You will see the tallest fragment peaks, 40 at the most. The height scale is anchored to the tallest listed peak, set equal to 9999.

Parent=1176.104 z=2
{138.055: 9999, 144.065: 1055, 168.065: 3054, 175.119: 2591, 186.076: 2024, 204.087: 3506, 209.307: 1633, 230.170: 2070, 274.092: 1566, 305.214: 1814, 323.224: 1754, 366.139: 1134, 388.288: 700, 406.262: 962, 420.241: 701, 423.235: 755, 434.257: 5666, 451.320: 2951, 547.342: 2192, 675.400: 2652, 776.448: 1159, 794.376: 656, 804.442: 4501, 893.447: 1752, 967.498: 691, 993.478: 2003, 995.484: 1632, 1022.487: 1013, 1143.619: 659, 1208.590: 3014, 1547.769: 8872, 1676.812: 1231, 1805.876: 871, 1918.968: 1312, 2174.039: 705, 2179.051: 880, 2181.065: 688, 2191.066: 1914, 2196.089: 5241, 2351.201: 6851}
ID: (tmtpro)-EIQEPLESVEVNQETFR [0.99]
PTMs: a TMTpro tag on the N-terminus
Molecular formula: C96[13C]7H164N24[15N]2O36
Calculated monoisotopic mass: 2350.1977 Da
Intensity explained: 49%
Assigned peaks: 175.12 = y1 +R, 423.24 = y3 +TF, 794.38 = y6 +NQE, 893.45 = y7 +V, 1022.49 = y8 +E, 1208.59 = y10 +SV, 1547.77 = y13 +PLE, 1676.81 = y14 +E, 434.26 = b1 +(tmtpro)-E, 547.34 = b2 +I, 675.40 = b3 +Q, 804.44 = b4 +E, 1143.62 = b7 +PLE, 406.26 = a1, 776.45 = a4, 2351.20 = precursor, 305.21 = intact tag

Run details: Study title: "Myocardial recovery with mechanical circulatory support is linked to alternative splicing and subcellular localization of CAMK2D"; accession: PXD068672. The sample was sourced from Homo sapiens. Sample conditions: material: left ventricular myocardium. The peptides result from digestion with trypsin. Data acquired on Q Exactive HF-X. Peaks come from MaxQuant's processed lists, in which most multiply charged fragments are given as 1+.